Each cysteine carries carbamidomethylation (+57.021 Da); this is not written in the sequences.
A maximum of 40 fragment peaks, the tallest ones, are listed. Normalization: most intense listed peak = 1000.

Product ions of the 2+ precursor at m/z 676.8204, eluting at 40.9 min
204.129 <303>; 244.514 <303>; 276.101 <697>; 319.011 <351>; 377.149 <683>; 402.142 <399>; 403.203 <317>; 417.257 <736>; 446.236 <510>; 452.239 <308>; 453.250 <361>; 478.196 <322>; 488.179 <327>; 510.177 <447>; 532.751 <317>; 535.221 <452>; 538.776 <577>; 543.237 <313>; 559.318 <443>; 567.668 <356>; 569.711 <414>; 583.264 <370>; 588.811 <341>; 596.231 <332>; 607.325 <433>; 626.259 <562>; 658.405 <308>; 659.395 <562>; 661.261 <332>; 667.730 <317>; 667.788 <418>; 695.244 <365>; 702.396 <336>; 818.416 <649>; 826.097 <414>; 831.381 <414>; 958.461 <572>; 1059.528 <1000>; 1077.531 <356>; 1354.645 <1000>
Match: VAFVQLCGTTPC
Certainty: almost certain
Competing matches: none
Chemical formula: C58H93N15O18S2; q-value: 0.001; Protein: NADH-quinone oxidoreductase chain E (nuoE, A0A0H3C808); Taxon: Caulobacter vibrioides; Neutral mass: 1351.626 Da; Peptide ends: one end was not made by the enzyme
Assigned peaks: y2 at 276.101 | y3 at 377.149 | b4 at 417.257 | internal-AFVQ at 446.236 | y4 at 478.196 | y5 at 535.221 | b6 at 658.405 | y6 at 695.244 | b7 at 818.416 | b10-H2O at 1059.528 | b10 at 1077.531

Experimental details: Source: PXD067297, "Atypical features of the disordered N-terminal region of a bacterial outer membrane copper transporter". Origin (species): Caulobacter vibrioides NA1000. Recorded for this sample: strain: NA1000; medium: PYE. Digestion of the proteins employed trypsin. Measurements were performed with timsTOF Pro as the instrument.